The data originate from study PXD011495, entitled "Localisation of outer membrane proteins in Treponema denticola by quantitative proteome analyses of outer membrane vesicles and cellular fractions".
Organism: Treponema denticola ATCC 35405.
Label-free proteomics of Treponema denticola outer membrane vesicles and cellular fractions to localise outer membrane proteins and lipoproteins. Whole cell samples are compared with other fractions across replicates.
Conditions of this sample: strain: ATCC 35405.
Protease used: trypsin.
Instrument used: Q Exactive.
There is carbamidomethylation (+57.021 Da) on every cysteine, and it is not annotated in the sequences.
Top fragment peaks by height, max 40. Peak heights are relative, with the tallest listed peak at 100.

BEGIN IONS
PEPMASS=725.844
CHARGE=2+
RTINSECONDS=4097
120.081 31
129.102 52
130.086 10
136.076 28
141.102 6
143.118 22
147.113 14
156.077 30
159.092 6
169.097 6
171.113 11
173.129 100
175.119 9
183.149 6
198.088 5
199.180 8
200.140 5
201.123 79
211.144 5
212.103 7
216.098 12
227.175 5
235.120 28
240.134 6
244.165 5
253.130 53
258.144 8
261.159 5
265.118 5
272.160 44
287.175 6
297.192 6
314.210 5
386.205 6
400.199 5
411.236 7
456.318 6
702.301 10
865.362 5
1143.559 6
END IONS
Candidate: SIAVNTYGMNFPH - 0.99
Modifications: none
Elemental formula: C65H95N17O19S
Cleavages seen: 7 of 12
Precursor neutral mass: 1449.673 Da
Termini: one end was not made by the enzyme
Residues the ladder does not order: S1-I2, V4-T6, G8-N10
Fragment ions:
y(1) 156.077
y(2) 253.130
y(3) 400.199
y(6) 702.301
y(7) 865.362
b(2) 201.123
b(3) 272.160
y(2)-H2O 235.120
a(2) 173.129
a(3) 244.165
int. AV-CO 143.118
int. AV 171.113
int. NT-H2O 198.088
int. NT 216.098
int. TY 265.118
int. AVNT 386.205
imm(F) 120.081
imm(Y) 136.076